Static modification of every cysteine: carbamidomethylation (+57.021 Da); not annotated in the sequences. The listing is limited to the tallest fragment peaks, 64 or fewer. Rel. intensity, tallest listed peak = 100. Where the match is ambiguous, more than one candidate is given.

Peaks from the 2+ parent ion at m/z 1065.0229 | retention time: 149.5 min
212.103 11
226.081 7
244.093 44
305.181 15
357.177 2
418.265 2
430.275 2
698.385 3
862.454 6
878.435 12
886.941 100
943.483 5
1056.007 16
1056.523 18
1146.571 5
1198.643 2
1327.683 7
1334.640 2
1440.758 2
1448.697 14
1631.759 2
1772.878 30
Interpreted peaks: 305.181: y3 +SAK, 418.265: y4 +I, 862.454: y8, 1146.571: y10 +HF, 1448.697: y13 +NST, 1772.878: y16 +PNI, 886.941: y16++, 943.483: y17++ +I, 244.093: b2 +EN, 357.177: b3 +I, 878.435: y16-NH3++, 226.081: b2-H2O, 212.103: internal PN
Peptide: ENIPNINSTHFSVEEISAK
Probability: 0.90
Other contenders: n/a
Mods: none
Chemical formula: C92H145N25O33
Monoisotopic mass: 2128.0437 Da
Precursor error: -5.8 ppm
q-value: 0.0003
Source protein: Putative phosphoenolpyruvate synthase regulatory protein (PP_2081, Q88L54)
Species: Pseudomonas putida
Order not shown by the fragments: E1-N2, P4-I6, N7-T9, H10-F11, S12-E15, S17-K19

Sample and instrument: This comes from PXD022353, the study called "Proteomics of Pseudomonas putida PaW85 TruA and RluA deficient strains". Material from Pseudomonas putida KT2440 was analysed. Recorded for this sample: strain: PaW85 (KT2440 isogenic); material: whole cells; genotype: rluA deletion; medium: M9 glucose + casamino acids; time: mid-log phase. Peptides were generated by digestion with trypsin. Note that the instrument was LTQ Orbitrap XL.